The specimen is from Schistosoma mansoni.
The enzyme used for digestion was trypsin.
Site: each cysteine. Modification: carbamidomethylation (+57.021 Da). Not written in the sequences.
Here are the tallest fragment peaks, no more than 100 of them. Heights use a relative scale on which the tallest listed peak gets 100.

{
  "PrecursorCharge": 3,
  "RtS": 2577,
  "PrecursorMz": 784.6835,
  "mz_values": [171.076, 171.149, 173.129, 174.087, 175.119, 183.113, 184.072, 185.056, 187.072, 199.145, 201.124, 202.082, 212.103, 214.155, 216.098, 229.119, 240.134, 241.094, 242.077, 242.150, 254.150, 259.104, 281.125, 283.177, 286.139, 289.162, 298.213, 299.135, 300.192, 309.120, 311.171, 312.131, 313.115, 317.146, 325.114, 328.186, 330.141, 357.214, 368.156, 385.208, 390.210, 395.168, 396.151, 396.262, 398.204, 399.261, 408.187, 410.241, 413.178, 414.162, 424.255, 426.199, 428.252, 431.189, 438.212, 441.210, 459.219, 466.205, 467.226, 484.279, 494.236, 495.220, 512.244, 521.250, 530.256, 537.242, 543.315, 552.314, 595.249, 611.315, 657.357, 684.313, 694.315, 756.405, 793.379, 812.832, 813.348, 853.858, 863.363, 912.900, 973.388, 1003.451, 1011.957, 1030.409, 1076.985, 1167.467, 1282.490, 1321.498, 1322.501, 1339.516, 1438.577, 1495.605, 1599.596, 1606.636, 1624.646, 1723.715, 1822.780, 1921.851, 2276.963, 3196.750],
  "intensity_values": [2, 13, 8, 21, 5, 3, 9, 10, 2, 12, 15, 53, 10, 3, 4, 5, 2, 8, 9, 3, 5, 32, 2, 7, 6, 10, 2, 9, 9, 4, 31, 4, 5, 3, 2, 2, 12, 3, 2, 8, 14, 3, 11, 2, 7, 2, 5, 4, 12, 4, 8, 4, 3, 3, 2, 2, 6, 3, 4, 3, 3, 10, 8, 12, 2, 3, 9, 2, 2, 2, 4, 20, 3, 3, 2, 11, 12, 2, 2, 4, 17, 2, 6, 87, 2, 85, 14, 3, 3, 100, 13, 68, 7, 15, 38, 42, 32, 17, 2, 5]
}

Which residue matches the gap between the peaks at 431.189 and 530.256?
Observed difference: 99.067. Matching residue: valine (V). Residue mass: 99.068.

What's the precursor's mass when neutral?
Applying (m/z − 1.00728) × 3 yields 2351.029 Da.

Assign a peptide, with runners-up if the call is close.
1. NSGATVVVEGVGDHGCEYMTGGR, firm

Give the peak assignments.
y1+ at 175.119, y3+ at 289.162, y4+ at 390.210, y5+ at 521.250, y6+ at 684.313, y7+ at 813.348, y8+ at 973.388, y9+ at 1030.409, y10+ at 1167.467, y11+ at 1282.490, y12+ at 1339.516, y13+ at 1438.577, y14+ at 1495.605, y15+ at 1624.646, y15++ at 812.832, y16+ at 1723.715, y17+ at 1822.780, y18+ at 1921.851, y19++ at 1011.957, b2+ at 202.082, b3+ at 259.104, b4+ at 330.141, b5+ at 431.189, b6+ at 530.256, y12-H2O+ at 1321.498, y12-NH3+ at 1322.501, y15-H2O+ at 1606.636, b2-H2O+ at 184.072, b2-NH3+ at 185.056, b3-H2O+ at 241.094, b3-NH3+ at 242.077, b4-H2O+ at 312.131, b4-NH3+ at 313.115, b5-H2O+ at 413.178, b5-NH3+ at 414.162, b6-H2O+ at 512.244, b7-H2O+ at 611.315, a2+ at 174.087, VV-CO internal at 171.149, TV-CO internal at 173.129, TV-H2O internal at 183.113, EG internal at 187.072, VV internal at 199.145, TV internal at 201.124, SGA internal at 216.098, VE internal at 229.119, VEG internal at 286.139, VVV internal at 298.213, TVV internal at 300.192, SGAT internal at 317.146, VVE internal at 328.186, VVEG internal at 385.208, TVVV internal at 399.261

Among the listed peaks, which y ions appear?
y1, y3, y4, y5, y6, y7, y8, y9, y10, y11, y12, y13, y14, y15, y16, y17, y18 and y19.

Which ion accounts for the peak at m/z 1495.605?
That peak, m/z 1495.605, is y14+: the last 14 residues (GVGDHGCEYMTGGR), charge 1+.

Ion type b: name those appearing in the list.
b2, b3, b4, b5 and b6.